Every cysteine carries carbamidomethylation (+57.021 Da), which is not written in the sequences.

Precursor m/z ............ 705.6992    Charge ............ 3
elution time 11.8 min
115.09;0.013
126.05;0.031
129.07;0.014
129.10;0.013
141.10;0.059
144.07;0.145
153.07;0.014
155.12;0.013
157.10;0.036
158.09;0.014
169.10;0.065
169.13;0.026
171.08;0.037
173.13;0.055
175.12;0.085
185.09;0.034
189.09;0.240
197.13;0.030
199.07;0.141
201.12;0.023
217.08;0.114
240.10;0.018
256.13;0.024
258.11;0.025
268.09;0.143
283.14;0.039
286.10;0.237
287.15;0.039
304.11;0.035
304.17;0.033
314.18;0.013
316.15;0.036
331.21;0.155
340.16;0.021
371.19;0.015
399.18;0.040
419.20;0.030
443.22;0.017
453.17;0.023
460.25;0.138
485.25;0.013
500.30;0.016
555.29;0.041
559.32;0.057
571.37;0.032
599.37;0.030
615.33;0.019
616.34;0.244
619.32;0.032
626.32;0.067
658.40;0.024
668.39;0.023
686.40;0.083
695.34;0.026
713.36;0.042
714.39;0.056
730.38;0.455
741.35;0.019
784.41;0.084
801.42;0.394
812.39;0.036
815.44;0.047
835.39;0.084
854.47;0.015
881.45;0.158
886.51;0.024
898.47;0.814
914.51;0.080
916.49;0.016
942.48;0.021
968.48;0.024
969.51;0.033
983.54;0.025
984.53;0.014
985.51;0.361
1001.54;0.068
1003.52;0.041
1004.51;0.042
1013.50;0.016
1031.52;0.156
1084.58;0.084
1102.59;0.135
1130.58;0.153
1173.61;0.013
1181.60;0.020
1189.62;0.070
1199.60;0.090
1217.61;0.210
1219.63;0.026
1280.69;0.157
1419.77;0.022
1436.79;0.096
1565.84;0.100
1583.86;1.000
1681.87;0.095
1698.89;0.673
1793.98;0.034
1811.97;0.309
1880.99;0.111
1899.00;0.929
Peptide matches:
* DTSLDFRPVVSPANGVEGVR	very high
Modified residues: none
Share of listed intensity explained: 85%
Bonds covered: 16 of 19
Residues the ladder does not order: D1-T2, P8-V9, G18-V19
Identified fragments: 175.12 (y1); 331.21 (y3); 460.25 (y4); 559.32 (y5); 616.34 (y6); 730.38 (y7); 801.42 (y8); 898.47 (y9); 985.51 (y10); 1084.58 (y11); 1280.69 (y13); 1436.79 (y14); 1583.86 (y15); 1698.89 (y16); 1811.97 (y17); 1899.00 (y18); 217.08 (b2); 304.11 (b3); 835.39 (b7); 1031.52 (b9); 1130.58 (b10); 1217.61 (b11); 158.09 (y1-NH3); 314.18 (y3-NH3); 443.22 (y4-NH3); 713.36 (y7-NH3); 881.45 (y9-NH3); 968.48 (y10-NH3); 1419.77 (y14-NH3); 1565.84 (y15-H2O); 1681.87 (y16-NH3); 1793.98 (y17-H2O); 1880.99 (y18-H2O); 199.07 (b2-H2O); 286.10 (b3-H2O); 399.18 (b4-H2O); 1013.50 (b9-H2O); 1199.60 (b11-H2O); 189.09 (a2); 1003.52 (a9); 1102.59 (a10); 1189.62 (a11); 129.10 (int GV-CO); 141.10 (int PA-CO); 157.10 (int GV); 169.10 (int PA); 169.13 (int PV-CO); 173.13 (int SL-CO); 185.09 (int SP); 197.13 (int PV); 201.12 (int SL); 256.13 (int SPA); 283.14 (int PAN); 304.17 (int FR); 316.15 (int SLD); 340.16 (int PANG); 419.20 (int DFR); 500.30 (int FRPV)

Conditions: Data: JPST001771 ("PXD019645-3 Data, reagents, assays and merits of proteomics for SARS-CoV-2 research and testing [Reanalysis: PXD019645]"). Conditions of this sample: material: cells. Proteolysis was carried out with trypsin. The spectra were recorded on Orbitrap Fusion Lumos.